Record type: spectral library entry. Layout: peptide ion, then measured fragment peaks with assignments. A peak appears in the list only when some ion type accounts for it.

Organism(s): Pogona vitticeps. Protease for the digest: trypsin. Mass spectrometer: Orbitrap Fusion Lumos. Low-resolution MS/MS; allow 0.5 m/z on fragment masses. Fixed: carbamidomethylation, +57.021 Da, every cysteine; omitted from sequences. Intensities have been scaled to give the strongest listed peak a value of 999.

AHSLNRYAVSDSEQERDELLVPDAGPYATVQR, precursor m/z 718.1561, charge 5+
262.4 153 (b5^2)
697.1 513 (b18^3)
737.7 255 (y6)
750.7 458 (y14^2)
834.6 493 (y7)
835.8 141 (y7 isotope)
844.6 505 (b15^2)
891.6 360 (y8)
962.6 222 (y9)
1044.8 583 (b18^2)
1077.7 170 (y10)
1101.3 935 (b19^2)
1143.8 324 (y20^2)
1157.8 999 (b20^2)
1174.6 331 (y11)
1207.3 626 (b21^2)
Confidence: near certain